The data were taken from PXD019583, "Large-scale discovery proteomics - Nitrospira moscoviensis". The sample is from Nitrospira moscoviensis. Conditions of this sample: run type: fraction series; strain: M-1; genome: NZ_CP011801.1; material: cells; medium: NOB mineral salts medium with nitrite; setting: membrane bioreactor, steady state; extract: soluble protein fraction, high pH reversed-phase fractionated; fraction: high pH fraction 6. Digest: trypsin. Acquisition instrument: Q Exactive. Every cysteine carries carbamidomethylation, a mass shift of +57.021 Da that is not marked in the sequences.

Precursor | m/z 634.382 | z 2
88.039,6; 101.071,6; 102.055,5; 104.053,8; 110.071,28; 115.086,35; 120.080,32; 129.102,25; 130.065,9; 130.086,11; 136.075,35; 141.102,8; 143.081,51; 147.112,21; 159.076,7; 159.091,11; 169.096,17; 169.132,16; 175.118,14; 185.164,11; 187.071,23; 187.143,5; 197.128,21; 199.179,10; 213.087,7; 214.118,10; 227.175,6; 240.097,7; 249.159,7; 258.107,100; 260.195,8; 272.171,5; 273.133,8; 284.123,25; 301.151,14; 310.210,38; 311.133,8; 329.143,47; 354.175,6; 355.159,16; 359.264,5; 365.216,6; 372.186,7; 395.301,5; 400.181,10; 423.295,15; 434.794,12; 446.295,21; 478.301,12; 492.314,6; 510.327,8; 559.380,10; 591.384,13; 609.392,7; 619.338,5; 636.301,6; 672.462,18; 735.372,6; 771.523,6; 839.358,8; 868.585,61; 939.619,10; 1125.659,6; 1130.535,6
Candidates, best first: {"AADAAPVLISVLK": 0.99}
Modified residues: none
Precursor neutral mass: 1266.749 Da
Ions assigned:
D immonium: 88.039
a2: 115.086
y1-H2O: 129.102
y1-NH3: 130.086
internal-AP-CO: 141.102
b2: 143.081
y1: 147.112
internal-AD-CO: 159.076
internal-AP: 169.096
internal-PV-CO: 169.132
internal-AD: 187.071
internal-PV: 197.128
internal-LI-CO: 199.179
internal-LI: 227.175
b3-H2O: 240.097
b3: 258.107
y2: 260.195
a4: 301.151
internal-PVL: 310.210
b4-H2O: 311.133
b4: 329.143
internal-DAAP: 355.159
y3: 359.264
a5: 372.186
b5: 400.181
internal-PVLI: 423.295
y8++: 434.794
y4: 446.295
internal-PVLIS: 510.327
y5: 559.380
internal-PVLISV: 609.392
y6: 672.462
y7: 771.523
y8: 868.585
y9: 939.619